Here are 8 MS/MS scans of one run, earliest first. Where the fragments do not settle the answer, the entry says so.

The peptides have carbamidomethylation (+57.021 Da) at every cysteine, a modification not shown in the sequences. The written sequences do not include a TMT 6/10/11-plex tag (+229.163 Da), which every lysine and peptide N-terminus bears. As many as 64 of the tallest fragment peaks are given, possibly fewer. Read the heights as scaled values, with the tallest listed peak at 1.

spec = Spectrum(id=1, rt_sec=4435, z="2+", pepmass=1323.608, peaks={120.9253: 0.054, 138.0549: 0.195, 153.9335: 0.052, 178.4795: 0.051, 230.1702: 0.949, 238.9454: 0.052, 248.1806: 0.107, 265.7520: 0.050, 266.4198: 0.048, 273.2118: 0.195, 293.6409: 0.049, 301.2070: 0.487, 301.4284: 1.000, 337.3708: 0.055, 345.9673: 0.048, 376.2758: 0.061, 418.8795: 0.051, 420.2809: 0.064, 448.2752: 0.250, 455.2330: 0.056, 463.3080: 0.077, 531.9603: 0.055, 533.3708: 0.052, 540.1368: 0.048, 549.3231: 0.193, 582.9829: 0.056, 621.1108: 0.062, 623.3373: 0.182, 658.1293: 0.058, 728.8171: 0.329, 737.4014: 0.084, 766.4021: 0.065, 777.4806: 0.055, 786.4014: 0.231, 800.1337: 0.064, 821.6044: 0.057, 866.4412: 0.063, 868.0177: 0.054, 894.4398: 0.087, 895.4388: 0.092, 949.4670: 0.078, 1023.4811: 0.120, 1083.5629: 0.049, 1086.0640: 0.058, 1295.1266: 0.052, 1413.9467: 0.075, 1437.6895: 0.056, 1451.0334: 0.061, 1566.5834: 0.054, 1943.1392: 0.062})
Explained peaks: 376.28: y1, 463.31: y2, 623.34: y3, 786.40: y4, 949.47: y5, 301.21: b1, 448.28: b2, 549.32: b3, 894.44: b6, 1023.48: b7, 273.21: a1, 420.28: a2, 866.44: a6, 230.17: cleaved tag, 895.44: b6+i
Proposed peptide: AFTSEEELGENEMYYCSK at M+1
ID confidence: 0.50
Could also be: AFTSEEELGEN(deam)EMYYCSK - 0.45
Deamidation and a 13C precursor both add about 1 Da.
Taxon: Mus musculus

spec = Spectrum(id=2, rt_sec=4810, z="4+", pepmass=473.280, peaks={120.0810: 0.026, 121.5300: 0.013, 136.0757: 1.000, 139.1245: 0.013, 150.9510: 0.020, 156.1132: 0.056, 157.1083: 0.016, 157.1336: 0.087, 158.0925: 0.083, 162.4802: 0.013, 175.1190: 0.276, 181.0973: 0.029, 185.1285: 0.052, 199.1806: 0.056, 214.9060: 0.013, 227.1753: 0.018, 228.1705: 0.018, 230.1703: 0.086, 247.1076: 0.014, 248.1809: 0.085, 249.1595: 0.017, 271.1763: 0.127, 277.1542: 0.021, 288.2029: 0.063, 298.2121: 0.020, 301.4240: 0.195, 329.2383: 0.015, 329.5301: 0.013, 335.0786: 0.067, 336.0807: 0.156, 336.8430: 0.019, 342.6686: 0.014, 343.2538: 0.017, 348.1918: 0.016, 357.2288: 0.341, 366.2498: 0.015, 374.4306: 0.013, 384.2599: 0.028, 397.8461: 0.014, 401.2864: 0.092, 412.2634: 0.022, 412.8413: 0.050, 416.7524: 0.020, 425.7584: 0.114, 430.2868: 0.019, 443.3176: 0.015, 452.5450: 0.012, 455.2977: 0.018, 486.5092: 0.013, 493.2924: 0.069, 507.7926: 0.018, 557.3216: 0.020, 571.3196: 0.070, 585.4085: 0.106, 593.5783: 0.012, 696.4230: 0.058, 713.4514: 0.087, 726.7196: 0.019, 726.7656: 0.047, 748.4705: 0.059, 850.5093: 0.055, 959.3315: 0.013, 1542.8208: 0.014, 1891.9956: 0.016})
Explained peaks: 175.12: y1, 288.20: y2, 401.29: y3, 585.41: y5, 748.47: y6, 329.24: b1, 713.45: b4, 357.23: b4²⁺, 850.51: b5, 425.76: b5²⁺, 571.32: b7²⁺, 157.11: y1-H2O, 158.09: y1-NH3, 271.18: y2-NH3, 384.26: y3-NH3, 455.30: y4-NH3, 696.42: b4-NH3, 416.75: b5-H2O²⁺, 157.13: int(LA-CO), 185.13: int(LA), 199.18: int(LL-CO), 227.18: int(LL), 249.16: int(YL-CO), 277.15: int(YL), 298.21: int(LAL), 348.19: int(YLA), 136.08: immonium Y, 230.17: cleaved tag
Proposed peptide: VRLDHYQYLALLR at M+1
ID confidence: 0.99
Molecular formula: C85[13C]4H142N23[15N]O21
Calculated mass: 1888.0886 Da
Cleavages seen: 8 of 12
Taxon: Mus musculus

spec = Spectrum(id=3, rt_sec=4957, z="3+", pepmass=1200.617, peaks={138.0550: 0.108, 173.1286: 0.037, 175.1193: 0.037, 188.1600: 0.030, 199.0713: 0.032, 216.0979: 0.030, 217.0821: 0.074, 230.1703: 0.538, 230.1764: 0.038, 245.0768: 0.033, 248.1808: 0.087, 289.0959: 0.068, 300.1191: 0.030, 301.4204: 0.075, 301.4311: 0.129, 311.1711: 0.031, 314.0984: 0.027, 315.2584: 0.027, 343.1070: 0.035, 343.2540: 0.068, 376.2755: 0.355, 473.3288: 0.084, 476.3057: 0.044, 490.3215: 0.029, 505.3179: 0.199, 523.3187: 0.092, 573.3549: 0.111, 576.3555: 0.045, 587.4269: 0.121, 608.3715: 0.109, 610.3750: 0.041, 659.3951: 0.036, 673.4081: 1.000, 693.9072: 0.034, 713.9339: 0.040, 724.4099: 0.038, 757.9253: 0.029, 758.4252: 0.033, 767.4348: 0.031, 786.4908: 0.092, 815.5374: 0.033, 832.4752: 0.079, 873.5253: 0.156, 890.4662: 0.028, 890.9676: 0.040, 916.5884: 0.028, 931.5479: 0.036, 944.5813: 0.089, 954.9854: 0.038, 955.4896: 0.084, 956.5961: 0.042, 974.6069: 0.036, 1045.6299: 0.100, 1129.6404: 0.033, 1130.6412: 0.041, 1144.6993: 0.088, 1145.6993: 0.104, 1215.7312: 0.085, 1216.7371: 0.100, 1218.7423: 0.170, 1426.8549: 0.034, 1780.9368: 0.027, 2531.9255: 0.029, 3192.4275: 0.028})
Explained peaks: 376.28: y1, 505.32: y2, 576.36: y3, 673.41: y4, 786.49: y5, 873.53: y6, 1129.64: y9, 587.43: b1, 815.54: b3, 944.58: b4, 1045.63: b5, 523.32: b5²⁺, 1144.70: b6, 1215.73: b7, 608.37: b7²⁺, 757.93: b10-H2O²⁺, 758.43: b10-NH3²⁺, 916.59: a4, 199.07: int(SE-H2O), 216.10: int(QS), 217.08: int(SE), 245.08: int(DE), 289.10: int(CAG), 230.17: cleaved tag, 1130.64: y9+i, 1145.70: b6+i, 1216.74: b7+i
Proposed peptide: KVEETVATSEMDESLECAGAQSLPAEK at M+3
ID confidence: 0.98
Molecular formula: C143[13C]12H257N34[15N]3O55S2
Calculated mass: 3595.8206 Da
Cleavages seen: 13 of 26
Taxon: Mus musculus

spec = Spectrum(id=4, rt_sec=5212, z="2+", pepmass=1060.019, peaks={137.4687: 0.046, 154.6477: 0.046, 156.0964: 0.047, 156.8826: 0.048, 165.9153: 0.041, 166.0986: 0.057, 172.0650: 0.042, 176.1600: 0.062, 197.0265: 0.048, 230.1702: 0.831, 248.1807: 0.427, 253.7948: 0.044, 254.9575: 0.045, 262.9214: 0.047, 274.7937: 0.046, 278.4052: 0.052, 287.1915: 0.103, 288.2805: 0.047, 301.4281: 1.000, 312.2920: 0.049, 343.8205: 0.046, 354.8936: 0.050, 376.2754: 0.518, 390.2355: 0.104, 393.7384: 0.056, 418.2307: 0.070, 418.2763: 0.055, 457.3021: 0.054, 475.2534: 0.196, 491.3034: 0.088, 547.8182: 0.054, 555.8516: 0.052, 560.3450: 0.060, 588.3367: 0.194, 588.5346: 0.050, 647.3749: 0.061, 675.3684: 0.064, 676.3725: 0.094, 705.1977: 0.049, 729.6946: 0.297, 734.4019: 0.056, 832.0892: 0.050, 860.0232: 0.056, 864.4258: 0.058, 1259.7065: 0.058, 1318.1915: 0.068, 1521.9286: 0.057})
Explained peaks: 376.28: y1, 491.30: y2, 734.40: y4, 287.19: b1, 418.23: b2, 475.25: b3, 588.34: b4, 675.37: b5, 390.24: a2, 560.35: a4, 647.37: a5, 230.17: cleaved tag, 676.37: b5+i
Proposed peptide: GMGLSM(ox)GTMICGWDK at M+1
ID confidence: 0.55
Could also be: GMGLSMGTM(ox)ICGWDK at M+1 - 0.40
The peaks do not settle the modification site.
Taxon: Mus musculus

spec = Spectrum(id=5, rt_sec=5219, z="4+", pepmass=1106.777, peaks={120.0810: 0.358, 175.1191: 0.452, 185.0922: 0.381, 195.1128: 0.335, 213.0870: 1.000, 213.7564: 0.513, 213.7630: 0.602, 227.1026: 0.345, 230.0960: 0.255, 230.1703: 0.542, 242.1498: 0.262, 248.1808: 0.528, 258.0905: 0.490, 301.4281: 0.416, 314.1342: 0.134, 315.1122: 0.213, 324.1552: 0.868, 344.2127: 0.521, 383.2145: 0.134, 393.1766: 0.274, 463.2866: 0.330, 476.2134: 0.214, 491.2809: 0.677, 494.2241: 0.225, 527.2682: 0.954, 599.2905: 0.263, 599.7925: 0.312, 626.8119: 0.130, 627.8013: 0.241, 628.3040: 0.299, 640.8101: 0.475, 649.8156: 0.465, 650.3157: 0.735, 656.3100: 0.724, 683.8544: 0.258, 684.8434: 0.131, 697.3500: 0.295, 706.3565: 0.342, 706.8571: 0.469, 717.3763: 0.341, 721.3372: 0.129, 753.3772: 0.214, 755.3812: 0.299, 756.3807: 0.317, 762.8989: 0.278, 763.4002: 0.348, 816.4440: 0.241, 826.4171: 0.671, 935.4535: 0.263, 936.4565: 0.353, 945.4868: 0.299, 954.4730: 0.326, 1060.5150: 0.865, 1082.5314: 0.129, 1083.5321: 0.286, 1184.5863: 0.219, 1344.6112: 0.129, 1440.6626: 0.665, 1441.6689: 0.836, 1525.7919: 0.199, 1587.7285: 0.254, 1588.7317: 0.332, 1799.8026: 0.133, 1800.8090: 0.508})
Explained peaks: 175.12: y1, 383.21: y3, 527.27: y5, 656.31: y6, 755.38: y7, 826.42: y8, 954.47: y9, 1082.53: y10, 1440.66: y13, 1587.73: y14, 1799.80: y16, 344.21: b1, 491.28: b2, 717.38: b4, 816.44: b5, 945.49: b6, 1060.52: b7, 599.29: b8²⁺, 649.82: b9²⁺, 706.36: b10²⁺, 762.90: b11²⁺, 935.45: b14²⁺, 936.46: y9-H2O, 640.81: b9-H2O²⁺, 697.35: b10-H2O²⁺, 463.29: a2, 185.09: int(PD-CO), 195.11: int(PP), 213.09: int(PD), 227.10: int(PE), 230.10: int(PC-CO), 242.15: int(IQ), 258.09: int(PC), 314.13: int(PES), 315.11: int(CGP), 324.16: int(PPE), 120.08: immonium F, 230.17: cleaved tag, 599.79: b8²⁺+i, 650.32: b9²⁺+i, 706.86: b10²⁺+i, 756.38: y7+i, 763.40: b11²⁺+i, 1083.53: y10+i, 1441.67: y13+i, 1588.73: y14+i, 1800.81: y16+i
Proposed peptide: NFPEVEDHTLIQCGPPESTLQPDFPCTQQAVEGSHAR at M+3
ID confidence: 0.95
Molecular formula: C187[13C]4H291N52[15N]O64S2
Calculated mass: 4420.0691 Da
Cleavages seen: 22 of 36
Taxon: Mus musculus

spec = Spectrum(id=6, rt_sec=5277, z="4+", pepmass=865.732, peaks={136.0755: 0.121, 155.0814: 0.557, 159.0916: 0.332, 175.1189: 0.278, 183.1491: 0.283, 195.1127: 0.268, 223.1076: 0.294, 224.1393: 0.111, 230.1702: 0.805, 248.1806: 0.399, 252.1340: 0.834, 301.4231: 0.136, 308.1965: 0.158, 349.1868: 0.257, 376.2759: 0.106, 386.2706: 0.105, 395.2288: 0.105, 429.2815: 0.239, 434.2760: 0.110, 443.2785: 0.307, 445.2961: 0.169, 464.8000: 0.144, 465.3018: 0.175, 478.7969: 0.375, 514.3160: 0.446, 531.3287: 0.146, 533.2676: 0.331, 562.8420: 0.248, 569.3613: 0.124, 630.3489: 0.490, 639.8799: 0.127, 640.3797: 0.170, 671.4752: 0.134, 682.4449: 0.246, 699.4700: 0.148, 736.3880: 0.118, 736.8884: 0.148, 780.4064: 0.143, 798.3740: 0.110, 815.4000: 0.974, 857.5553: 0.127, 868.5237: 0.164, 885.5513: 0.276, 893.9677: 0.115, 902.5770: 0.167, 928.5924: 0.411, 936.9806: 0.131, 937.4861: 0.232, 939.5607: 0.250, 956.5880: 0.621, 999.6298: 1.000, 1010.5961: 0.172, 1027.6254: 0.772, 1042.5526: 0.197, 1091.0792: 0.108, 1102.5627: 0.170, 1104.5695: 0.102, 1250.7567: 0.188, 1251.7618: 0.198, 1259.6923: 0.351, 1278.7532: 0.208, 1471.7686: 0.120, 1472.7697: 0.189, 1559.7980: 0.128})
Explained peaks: 175.12: y1, 349.19: y3, 533.27: y5, 815.40: y9, 1259.69: y11, 630.35: y11²⁺, 1471.77: y13, 736.39: y13²⁺, 936.98: y18²⁺, 386.27: b1, 699.47: b4, 885.55: b5, 443.28: b5²⁺, 956.59: b6, 478.80: b6²⁺, 1027.63: b7, 514.32: b7²⁺, 562.84: b8²⁺, 1278.75: b10, 639.88: b10²⁺, 798.37: y9-NH3, 569.36: b3-NH3, 682.44: b4-NH3, 868.52: b5-NH3, 434.28: b5-H2O²⁺, 939.56: b6-NH3, 1010.60: b7-NH3, 671.48: a4, 857.56: a5, 928.59: a6, 999.63: a7, 1250.76: a10, 155.08: int(PG), 195.11: int(PP), 252.13: int(PPG), 308.20: int(PPL), 395.23: int(PPLS), 445.30: int(SK), 159.09: immonium W, 230.17: cleaved tag, 640.38: b10²⁺+i, 736.89: y13²⁺+i, 937.49: y18²⁺+i, 1251.76: a10+i, 1472.77: y13+i
Proposed peptide: RLSLWAAPPGPPLSGGLSPDSKPGGAPSSSR at M+2
ID confidence: 0.90
Molecular formula: C148[13C]8H251N41[15N]2O45
Calculated mass: 3456.8883 Da
Cleavages seen: 14 of 30
Taxon: Mus musculus

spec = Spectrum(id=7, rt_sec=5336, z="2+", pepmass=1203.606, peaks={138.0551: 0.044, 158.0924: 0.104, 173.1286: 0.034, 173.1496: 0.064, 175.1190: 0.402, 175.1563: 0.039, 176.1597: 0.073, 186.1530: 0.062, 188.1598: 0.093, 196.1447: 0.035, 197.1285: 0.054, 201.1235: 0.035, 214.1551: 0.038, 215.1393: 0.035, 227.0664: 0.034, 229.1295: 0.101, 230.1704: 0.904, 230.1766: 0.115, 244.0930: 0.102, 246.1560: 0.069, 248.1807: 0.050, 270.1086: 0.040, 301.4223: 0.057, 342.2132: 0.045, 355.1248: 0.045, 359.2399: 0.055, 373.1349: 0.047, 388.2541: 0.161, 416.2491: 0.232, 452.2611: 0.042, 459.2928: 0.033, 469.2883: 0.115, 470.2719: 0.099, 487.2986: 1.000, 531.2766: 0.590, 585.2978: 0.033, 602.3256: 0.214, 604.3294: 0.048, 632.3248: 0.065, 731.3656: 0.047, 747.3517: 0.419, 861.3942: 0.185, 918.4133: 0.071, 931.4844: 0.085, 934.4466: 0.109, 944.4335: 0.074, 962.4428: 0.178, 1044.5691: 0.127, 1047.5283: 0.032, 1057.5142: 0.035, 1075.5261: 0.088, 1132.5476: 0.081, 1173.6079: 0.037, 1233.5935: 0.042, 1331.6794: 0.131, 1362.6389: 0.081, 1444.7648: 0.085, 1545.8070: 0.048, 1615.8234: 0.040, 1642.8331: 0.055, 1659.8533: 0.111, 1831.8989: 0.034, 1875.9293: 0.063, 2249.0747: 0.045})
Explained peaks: 175.12: y1, 246.16: y2, 359.24: y3, 487.30: y4, 602.33: y5, 731.37: y6, 931.48: y8, 1044.57: y9, 1173.61: y10, 1331.68: y12, 1444.76: y13, 1545.81: y14, 1659.85: y15, 1875.93: y17, 416.25: b1, 531.28: b2, 632.32: b3, 747.35: b4, 861.39: b5, 962.44: b6, 1075.53: b7, 1132.55: b8, 1233.59: b9, 1362.64: b10, 158.09: y1-NH3, 229.13: y2-NH3, 342.21: y3-NH3, 469.29: y4-H2O, 470.27: y4-NH3, 585.30: y5-NH3, 1642.83: y15-NH3, 944.43: b6-H2O, 1057.51: b7-H2O, 388.25: a1, 604.33: a3, 934.45: a6, 1047.53: a7, 173.13: int(TV-CO), 197.13: int(TL-H2O), 201.12: int(TV), 215.14: int(TL), 244.09: int(DQ), 355.12: int(EDQ-H2O), 373.13: int(EDQ), 230.17: cleaved tag
Proposed peptide: WN(deam)TDNTLGTEITVEDQLAR
ID confidence: 0.99
Molecular formula: C100[13C]4H165N26[15N]O38
Calculated mass: 2405.1913 Da
Cleavages seen: 17 of 18
Taxon: Mus musculus

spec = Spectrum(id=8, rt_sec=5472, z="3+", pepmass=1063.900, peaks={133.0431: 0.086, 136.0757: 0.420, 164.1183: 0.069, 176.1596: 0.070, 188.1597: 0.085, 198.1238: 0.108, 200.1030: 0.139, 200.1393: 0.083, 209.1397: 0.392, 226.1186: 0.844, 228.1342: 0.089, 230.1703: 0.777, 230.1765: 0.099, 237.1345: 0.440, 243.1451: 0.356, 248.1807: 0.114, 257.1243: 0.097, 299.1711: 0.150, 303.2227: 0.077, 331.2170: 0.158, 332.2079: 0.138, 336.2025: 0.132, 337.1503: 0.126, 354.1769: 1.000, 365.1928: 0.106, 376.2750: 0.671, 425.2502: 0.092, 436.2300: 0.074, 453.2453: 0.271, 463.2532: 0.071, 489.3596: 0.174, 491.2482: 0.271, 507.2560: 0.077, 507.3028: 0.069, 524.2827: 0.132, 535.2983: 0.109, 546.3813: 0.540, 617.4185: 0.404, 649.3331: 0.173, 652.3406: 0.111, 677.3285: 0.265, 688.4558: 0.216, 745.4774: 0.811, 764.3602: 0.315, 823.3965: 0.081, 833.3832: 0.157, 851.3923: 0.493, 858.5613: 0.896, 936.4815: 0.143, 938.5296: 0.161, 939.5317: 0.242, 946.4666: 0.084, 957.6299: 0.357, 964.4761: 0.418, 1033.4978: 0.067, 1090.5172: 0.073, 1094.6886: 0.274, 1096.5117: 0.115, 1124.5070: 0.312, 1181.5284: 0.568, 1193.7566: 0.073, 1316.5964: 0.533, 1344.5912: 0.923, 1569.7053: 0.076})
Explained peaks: 376.28: y1, 489.36: y2, 546.38: y3, 617.42: y4, 688.46: y5, 745.48: y6, 858.56: y7, 957.63: y8, 1094.69: y9, 1193.76: y10, 331.22: b1, 491.25: b2, 677.33: b3, 764.36: b4, 851.39: b5, 964.48: b6, 1124.51: b7, 1181.53: b8, 1344.59: b9, 1569.71: b11, 833.38: b5-H2O, 946.47: b6-H2O, 303.22: a1, 463.25: a2, 649.33: a3, 823.40: a5, 936.48: a6, 1096.51: a7, 1316.60: a9, 198.12: int(PQ-CO), 200.10: int(AQ), 200.14: int(QV-CO), 209.14: int(VH-CO), 226.12: int(PQ), 228.13: int(QV), 237.13: int(VH), 257.12: int(QQ), 299.17: int(QVA), 336.20: int(VHV), 354.18: int(PQQ), 365.19: int(QVH), 436.23: int(AQVH), 453.25: int(PQQV), 524.28: int(PQQVA), 652.34: int(PQQVAQ), 133.04: immonium C(cam), 136.08: immonium Y, 230.17: cleaved tag
Proposed peptide: TCWSSLCGYPQQVAQVHVLGAAGLK at M+1
ID confidence: 0.98
Molecular formula: C136[13C]8H228N36[15N]2O39S2
Calculated mass: 3187.6676 Da
Cleavages seen: 20 of 24
Taxon: Mus musculus

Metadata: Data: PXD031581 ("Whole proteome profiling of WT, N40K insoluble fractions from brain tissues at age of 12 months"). The sample comes from Mus musculus. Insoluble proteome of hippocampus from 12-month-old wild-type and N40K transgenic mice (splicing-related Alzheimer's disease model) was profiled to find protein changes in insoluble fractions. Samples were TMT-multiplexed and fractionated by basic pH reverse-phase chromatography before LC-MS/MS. Sample conditions: run type: fraction series; material: hippocampus; time: 12 months of age; extract: RIPA-insoluble fraction (8 M urea, 2% SDS); tmt mix: wild type and N40K transgenic; fraction: 30. Proteolysis: trypsin. Instrument: Q Exactive HF (fragmentation by HCD).